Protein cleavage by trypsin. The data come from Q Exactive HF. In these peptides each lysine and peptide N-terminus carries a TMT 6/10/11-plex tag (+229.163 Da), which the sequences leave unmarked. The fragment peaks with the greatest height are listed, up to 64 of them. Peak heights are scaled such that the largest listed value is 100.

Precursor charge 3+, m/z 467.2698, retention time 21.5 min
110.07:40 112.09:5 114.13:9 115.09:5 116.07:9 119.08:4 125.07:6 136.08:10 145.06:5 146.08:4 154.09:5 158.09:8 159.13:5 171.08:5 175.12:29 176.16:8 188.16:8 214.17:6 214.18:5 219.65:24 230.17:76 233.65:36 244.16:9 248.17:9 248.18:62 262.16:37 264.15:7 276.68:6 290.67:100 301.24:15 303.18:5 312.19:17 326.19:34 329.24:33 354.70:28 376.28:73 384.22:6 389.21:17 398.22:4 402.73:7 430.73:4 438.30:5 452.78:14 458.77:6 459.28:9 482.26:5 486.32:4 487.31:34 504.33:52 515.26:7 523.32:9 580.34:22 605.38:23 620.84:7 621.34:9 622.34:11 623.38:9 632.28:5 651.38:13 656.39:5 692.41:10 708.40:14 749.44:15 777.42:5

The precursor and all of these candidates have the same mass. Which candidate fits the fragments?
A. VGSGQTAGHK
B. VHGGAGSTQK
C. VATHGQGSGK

VHGGAGSTQK, candidate B.

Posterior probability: 0.99
Annotation:
| m/z | ion |
|---|---|
| 376.28 | y1 |
| 504.33 | y2 |
| 605.38 | y3 |
| 692.41 | y4 |
| 749.44 | y5 |
| 329.24 | b1 |
| 233.65 | b2(2+) |
| 523.32 | b3 |
| 262.16 | b3(2+) |
| 580.34 | b4 |
| 290.67 | b4(2+) |
| 651.38 | b5 |
| 326.19 | b5(2+) |
| 708.40 | b6 |
| 354.70 | b6(2+) |
| 398.22 | b7(2+) |
| 486.32 | y2-18 |
| 487.31 | y2-17 |
| 244.16 | y2-17(2+) |
| 777.42 | b7-18 |
| 389.21 | b7-18(2+) |
| 301.24 | a1 |
| 438.30 | a2 |
| 623.38 | a5 |
| 145.06 | internal GS |
| 110.07 | immonium H |
| 230.17 | intact tag |